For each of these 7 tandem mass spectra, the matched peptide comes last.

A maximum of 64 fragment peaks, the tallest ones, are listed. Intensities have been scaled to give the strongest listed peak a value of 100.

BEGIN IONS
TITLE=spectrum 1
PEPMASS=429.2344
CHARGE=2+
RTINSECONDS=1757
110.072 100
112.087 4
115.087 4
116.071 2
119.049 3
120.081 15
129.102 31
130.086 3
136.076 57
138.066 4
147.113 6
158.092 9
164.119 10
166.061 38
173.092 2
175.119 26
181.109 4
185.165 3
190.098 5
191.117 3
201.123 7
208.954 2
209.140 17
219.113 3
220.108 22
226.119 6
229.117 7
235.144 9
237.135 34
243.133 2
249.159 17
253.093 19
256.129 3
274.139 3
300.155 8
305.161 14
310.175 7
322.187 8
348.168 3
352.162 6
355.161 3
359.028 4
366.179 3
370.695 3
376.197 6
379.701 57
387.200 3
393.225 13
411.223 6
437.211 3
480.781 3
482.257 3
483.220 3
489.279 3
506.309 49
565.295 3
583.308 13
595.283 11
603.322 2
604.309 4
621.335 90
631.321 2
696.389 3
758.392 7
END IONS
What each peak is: 110.072 [imm(H)], 112.087 [imm(R-NH3)], 120.081 [imm(F)], 158.092 [y1-NH3+], 175.119 [y1+], 191.117 [int. AF-CO], 201.123 [int. DL-CO], 209.140 [a2+], 219.113 [int. AF], 229.117 [int. DL], 237.135 [b2+], 253.093 [int. HD], 300.155 [int. DLA], 305.161 [y2-NH3+], 322.187 [y2+], 352.162 [b3+], 366.179 [int. HDL], 370.695 [y6-H2O++], 376.197 [y3-NH3+], 379.701 [y6++], 393.225 [y3+], 437.211 [int. HDLA], 489.279 [y4-NH3+], 506.309 [y4+], 603.322 [y5-H2O+], 604.309 [y5-NH3+], 621.335 [y5+], 758.392 [y6+]
Top candidate: VHDLAFR 99%
Calculated monoisotopic mass: 856.4555 Da
Precursor error: -1.5 ppm
Explained intensity: 63%
Protein match: Putative RNA-binding protein Alsin2 (Alsin2, Q9VVI1)
Organism: Drosophila melanogaster
Residues the ladder does not order: none

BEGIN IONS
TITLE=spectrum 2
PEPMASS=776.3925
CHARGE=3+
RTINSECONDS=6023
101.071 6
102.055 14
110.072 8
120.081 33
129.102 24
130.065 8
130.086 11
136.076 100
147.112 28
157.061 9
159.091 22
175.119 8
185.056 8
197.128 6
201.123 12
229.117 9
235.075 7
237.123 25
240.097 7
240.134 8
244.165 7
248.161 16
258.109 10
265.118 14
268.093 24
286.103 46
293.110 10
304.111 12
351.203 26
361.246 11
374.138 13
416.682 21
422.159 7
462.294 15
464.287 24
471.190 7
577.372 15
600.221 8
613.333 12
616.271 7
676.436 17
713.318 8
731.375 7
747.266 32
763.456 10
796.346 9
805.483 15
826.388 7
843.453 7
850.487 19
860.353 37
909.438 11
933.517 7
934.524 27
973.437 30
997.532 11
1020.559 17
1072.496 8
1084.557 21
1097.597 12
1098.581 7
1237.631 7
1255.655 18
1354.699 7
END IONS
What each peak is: 102.055 [imm(E)], 120.081 [imm(F)], 129.102 [y1-H2O+], 130.086 [y1-NH3+], 136.076 [imm(Y)], 147.112 [y1+], 201.123 [int. EV-CO], 229.117 [int. EV], 237.123 [int. TY-CO], 265.118 [int. TY], 351.203 [y3+], 374.138 [int. PEM(ox)], 464.287 [y4+], 471.190 [b4+], 577.372 [y5+], 600.221 [b5-H2O+], 676.436 [y6+], 713.318 [int. PPEM(ox)EI], 747.266 [b6+], 805.483 [y7+], 860.353 [b7+], 909.438 [b8-CH4SO+], 934.524 [y8+], 973.437 [b8+], 1072.496 [b9+], 1097.597 [y9+], 1255.655 [y11+]
Top candidate: M(ox)PPEM(ox)EIIVGTYEEVLLGFK 99%
Calculated monoisotopic mass: 2326.1477 Da
Precursor error: +3.4 ppm
Explained intensity: 57%
Residues the ladder does not order: M1-E4, M5-E6, G10-T11, G18-F19

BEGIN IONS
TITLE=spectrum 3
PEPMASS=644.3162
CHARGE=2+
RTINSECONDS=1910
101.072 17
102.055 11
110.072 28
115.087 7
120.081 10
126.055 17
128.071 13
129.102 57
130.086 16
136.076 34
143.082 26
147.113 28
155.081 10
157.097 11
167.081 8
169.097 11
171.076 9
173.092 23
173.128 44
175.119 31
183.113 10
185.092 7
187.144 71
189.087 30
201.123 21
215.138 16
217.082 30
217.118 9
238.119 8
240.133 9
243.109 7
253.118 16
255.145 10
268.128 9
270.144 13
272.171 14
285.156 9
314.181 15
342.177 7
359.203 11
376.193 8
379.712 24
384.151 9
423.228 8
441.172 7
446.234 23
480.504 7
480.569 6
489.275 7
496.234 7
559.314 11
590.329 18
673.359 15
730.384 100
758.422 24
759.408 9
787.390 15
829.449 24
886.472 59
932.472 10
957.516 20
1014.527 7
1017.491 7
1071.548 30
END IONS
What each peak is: 102.055 [imm(E)], 175.119 [y1+], 189.087 [a2+], 217.082 [b2+], 243.109 [int. GGAG], 255.145 [y2-NH3+], 272.171 [y2+], 285.156 [int. GNI], 342.177 [y3-NH3+], 359.203 [y3+], 384.151 [b5-H2O+], 441.172 [b6-H2O+], 446.234 [y4+], 559.314 [y5+], 673.359 [y6+], 730.384 [y7+], 829.449 [y8+], 886.472 [y9+], 957.516 [y10+], 1014.527 [y11+], 1071.548 [y12+]
Top candidate: SEGGAGVGNISSPR 99%
Calculated monoisotopic mass: 1286.6215 Da
Precursor error: -2.8 ppm
Explained intensity: 39%
Protein match: Lysine-specific demethylase 5 (Kdm5, Q9VMJ7)
Organism: Drosophila melanogaster
Residues the ladder does not order: S1-E2

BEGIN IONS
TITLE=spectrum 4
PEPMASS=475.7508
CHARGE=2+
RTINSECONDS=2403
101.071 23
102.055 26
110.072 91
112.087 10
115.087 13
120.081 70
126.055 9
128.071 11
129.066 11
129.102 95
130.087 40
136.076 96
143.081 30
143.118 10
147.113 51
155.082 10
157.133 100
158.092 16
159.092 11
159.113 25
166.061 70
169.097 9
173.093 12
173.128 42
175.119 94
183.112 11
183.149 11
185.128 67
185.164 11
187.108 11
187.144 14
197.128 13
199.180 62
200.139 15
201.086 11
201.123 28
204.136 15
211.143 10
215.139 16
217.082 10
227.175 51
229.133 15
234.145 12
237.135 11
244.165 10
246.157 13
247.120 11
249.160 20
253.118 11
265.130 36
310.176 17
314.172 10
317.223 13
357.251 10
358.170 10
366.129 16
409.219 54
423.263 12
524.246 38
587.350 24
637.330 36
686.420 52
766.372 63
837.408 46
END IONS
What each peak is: 102.055 [imm(E)], 112.087 [imm(R-NH3)], 136.076 [imm(Y)], 157.133 [a2+], 158.092 [y1-NH3+], 175.119 [y1+], 185.128 [b2+], 246.157 [y2+], 314.172 [b3+], 409.219 [y3+], 524.246 [y4+], 637.330 [y5+], 766.372 [y6+], 837.408 [y7+]
Top candidate: LAEIDYAR 99%
Calculated monoisotopic mass: 949.4869 Da
Precursor error: +0.2 ppm
Explained intensity: 36%
Protein match: Regulatory protein zeste (Dmel\CG3548, Q9W140)
Organism: Drosophila melanogaster
Residues the ladder does not order: none

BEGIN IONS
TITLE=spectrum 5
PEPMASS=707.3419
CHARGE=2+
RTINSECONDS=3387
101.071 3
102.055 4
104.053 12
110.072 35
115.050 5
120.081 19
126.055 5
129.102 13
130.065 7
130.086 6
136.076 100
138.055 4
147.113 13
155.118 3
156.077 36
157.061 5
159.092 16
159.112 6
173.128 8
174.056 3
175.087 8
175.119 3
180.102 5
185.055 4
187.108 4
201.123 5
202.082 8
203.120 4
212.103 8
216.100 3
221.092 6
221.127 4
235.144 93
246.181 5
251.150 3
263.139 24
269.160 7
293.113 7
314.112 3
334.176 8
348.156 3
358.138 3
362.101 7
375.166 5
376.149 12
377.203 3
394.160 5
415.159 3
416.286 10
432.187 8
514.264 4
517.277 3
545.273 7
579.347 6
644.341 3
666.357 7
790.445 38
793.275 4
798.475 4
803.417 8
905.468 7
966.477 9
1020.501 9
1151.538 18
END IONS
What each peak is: 104.053 [imm(M)], 129.102 [y1-H2O+], 130.086 [y1-NH3+], 136.076 [imm(Y)], 147.113 [y1+], 212.103 [int. PN], 221.092 [int. YG], 235.144 [a2+], 246.181 [y2+], 263.139 [b2+], 334.176 [int. YGI], 362.101 [int. MDD], 375.166 [int. PNY], 416.286 [y4+], 432.187 [int. PNYG], 545.273 [int. PNYGI], 579.347 [y5+], 644.341 [int. PNYGIV], 790.445 [y7+], 905.468 [y8+], 1020.501 [y9+], 1151.538 [y10+]
Top candidate: YVMDDPNYGIVK 99%
Calculated monoisotopic mass: 1412.6646 Da
Precursor error: +3.3 ppm
Explained intensity: 58%
Protein match: QKR58E-1 (qkr58E-1, O44435)
Organism: Drosophila melanogaster
Residues the ladder does not order: Y1-V2, P6-N7, G9-I10

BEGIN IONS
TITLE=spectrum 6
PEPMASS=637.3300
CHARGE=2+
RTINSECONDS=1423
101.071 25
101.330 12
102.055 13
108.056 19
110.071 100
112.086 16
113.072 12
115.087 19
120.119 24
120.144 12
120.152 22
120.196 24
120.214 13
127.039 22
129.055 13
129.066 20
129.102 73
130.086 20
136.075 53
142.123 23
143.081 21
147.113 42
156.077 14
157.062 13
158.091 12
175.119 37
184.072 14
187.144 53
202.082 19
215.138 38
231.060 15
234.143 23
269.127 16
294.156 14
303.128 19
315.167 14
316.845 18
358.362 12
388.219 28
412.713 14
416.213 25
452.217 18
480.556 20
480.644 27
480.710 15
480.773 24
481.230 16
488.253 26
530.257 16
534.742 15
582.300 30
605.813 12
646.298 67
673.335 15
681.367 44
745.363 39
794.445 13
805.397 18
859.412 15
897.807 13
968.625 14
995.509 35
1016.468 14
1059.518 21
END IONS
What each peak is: 110.071 [imm(H)], 129.102 [y1-H2O+], 130.086 [y1-NH3+], 147.113 [y1+], 187.144 [a2+], 215.138 [b2+], 234.143 [y2+], 294.156 [int. VGH], 303.128 [int. TSN], 315.167 [int. SNL], 388.219 [a4+], 416.213 [b4+], 452.217 [y4+], 530.257 [y10++], 582.300 [y6-CH4SO+], 646.298 [y6+], 681.367 [y7-CH4SO+], 745.363 [y7+], 794.445 [y8-CH4SO+], 1059.518 [y10+]
Top candidate: ITSNLVGHM(ox)ASK 99%
Calculated monoisotopic mass: 1272.6496 Da
Precursor error: -3.3 ppm
Explained intensity: 46%
Protein match: Signal recognition particle 9 kDa protein (Srp9, Q9VSC1)
Organism: Drosophila melanogaster
Residues the ladder does not order: I1-T2, S3-N4, G7-H8, M9-A10

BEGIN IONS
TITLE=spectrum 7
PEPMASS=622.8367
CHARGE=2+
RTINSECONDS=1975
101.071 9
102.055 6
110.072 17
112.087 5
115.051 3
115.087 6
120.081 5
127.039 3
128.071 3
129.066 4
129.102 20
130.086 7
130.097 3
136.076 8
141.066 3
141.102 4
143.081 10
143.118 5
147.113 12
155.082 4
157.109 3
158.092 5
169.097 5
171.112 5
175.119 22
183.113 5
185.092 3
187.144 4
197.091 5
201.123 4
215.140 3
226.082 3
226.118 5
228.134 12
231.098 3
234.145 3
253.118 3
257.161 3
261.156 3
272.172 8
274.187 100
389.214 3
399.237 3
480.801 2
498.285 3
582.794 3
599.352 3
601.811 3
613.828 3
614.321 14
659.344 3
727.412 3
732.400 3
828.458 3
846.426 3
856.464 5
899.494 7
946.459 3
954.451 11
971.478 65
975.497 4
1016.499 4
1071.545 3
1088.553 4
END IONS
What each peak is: 101.071 [imm(Q)], 102.055 [imm(E)], 112.087 [imm(R-NH3)], 157.109 [y1-H2O+], 158.092 [y1-NH3+], 175.119 [y1+], 183.113 [int. SL-H2O], 201.123 [int. SL], 257.161 [y2-NH3+], 274.187 [y2+], 389.214 [y3+], 399.237 [b3+], 599.352 [b5+], 613.828 [p-H2O++], 614.321 [p-NH3++], 727.412 [b6+], 846.426 [y7+], 954.451 [b8-NH3+], 971.478 [b8+], 1088.553 [y9+]
Top candidate: RLESLQEDVR 99%
Calculated monoisotopic mass: 1243.6521 Da
Precursor error: +5.4 ppm
Explained intensity: 55%
Protein match: Cell division cycle 5, isoform A (Cdc5, Q9W0R0)
Organism: Drosophila melanogaster
Residues the ladder does not order: L2-E3, S4-L5

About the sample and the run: Taxonomy: Drosophila melanogaster. Proteolysis was carried out with trypsin. Acquisition details: instrument Q Exactive, fragmentation HCD.